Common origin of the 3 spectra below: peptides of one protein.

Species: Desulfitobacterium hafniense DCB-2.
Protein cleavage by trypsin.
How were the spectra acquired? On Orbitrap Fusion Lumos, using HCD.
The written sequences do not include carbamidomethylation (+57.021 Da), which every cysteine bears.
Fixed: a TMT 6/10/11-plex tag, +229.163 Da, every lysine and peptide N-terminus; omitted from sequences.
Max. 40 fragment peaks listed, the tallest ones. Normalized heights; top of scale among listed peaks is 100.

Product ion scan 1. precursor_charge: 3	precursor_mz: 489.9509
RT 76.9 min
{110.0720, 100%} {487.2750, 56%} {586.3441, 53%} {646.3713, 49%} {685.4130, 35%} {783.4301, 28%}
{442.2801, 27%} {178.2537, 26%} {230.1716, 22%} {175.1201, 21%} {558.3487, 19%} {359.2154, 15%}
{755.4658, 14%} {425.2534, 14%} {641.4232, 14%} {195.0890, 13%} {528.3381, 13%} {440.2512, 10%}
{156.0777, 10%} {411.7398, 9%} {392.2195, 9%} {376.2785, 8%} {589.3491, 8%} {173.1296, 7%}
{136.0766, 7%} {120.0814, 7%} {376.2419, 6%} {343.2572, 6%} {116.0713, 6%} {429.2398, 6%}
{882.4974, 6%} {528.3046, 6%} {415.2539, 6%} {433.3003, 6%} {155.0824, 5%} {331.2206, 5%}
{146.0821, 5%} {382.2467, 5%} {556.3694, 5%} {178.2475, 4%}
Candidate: EQVVHGFPGLR (99%)
Peak identities: 175.12 -> y(1); 442.28 -> y(4); 589.35 -> y(5); 646.37 -> y(6); 783.43 -> y(7); 392.22 -> y(7)^2; 882.50 -> y(8); 359.22 -> b(1); 487.28 -> b(2); 586.34 -> b(3); 685.41 -> b(4); 411.74 -> b(5)^2; 440.25 -> b(6)^2; 425.25 -> y(4)-NH3; 331.22 -> a(1); 558.35 -> a(3); 155.08 -> int(PG); 195.09 -> int(HG); 110.07 -> imm(H); 120.08 -> imm(F); 230.17 -> tag ion

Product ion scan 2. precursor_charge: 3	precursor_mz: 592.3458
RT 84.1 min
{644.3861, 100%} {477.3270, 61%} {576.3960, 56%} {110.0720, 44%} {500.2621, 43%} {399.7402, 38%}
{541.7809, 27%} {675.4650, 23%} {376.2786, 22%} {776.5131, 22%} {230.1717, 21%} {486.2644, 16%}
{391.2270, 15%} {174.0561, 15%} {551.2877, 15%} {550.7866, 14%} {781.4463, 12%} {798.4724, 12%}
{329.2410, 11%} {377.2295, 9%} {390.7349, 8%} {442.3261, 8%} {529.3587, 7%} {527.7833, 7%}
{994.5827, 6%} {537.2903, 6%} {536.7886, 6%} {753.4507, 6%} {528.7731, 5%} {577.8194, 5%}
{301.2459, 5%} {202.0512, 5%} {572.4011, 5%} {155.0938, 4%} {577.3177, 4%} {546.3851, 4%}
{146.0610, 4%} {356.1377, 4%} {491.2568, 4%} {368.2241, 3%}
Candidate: VLSDHW(+31.99)TVVTK (90%)
Peak identities: 376.28 -> y(1); 477.33 -> y(2); 576.40 -> y(3); 675.47 -> y(4); 776.51 -> y(5); 994.58 -> y(6); 329.24 -> b(1); 442.33 -> b(2); 529.36 -> b(3); 644.39 -> b(4); 781.45 -> b(5); 391.23 -> b(5)^2; 500.26 -> b(6)^2; 550.79 -> b(7)^2; 491.26 -> b(6)-H2O^2; 541.78 -> b(7)-H2O^2; 301.25 -> a(1); 753.45 -> a(5); 356.14 -> int(HW(+31.99)); 110.07 -> imm(H); 230.17 -> tag ion; 551.29 -> b(7)^2 iso1

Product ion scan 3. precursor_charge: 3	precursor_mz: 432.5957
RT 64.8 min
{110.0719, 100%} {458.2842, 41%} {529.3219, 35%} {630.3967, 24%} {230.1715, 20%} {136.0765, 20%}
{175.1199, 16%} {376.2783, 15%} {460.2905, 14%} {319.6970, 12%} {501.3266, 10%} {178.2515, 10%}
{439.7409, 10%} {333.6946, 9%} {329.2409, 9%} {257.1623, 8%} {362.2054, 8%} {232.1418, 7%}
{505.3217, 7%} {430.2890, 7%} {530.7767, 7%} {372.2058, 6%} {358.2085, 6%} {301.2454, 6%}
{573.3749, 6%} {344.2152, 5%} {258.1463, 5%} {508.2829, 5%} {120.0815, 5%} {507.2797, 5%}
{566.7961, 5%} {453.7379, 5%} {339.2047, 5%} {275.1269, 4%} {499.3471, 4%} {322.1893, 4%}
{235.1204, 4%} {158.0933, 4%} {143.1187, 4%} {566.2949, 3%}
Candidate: VEAHGLSVVR (99%)
Peak identities: 175.12 -> y(1); 460.29 -> y(4); 573.37 -> y(5); 630.40 -> y(6); 329.24 -> b(1); 458.28 -> b(2); 529.32 -> b(3); 333.69 -> b(4)^2; 362.21 -> b(5)^2; 158.09 -> y(1)-NH3; 257.16 -> y(2)-NH3; 301.25 -> a(1); 430.29 -> a(2); 501.33 -> a(3); 258.15 -> int(GLS); 110.07 -> imm(H); 230.17 -> tag ion

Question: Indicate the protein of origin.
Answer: Methionine aminopeptidase (map, B8G1Y8).

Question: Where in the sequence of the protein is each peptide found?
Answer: EQVVHGFPGLR (73-83), VEAHGLSVVR (154-163), VLSDHWTVVTK (213-223).

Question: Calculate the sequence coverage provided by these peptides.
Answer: That is 32 of 248 residues, so 13%.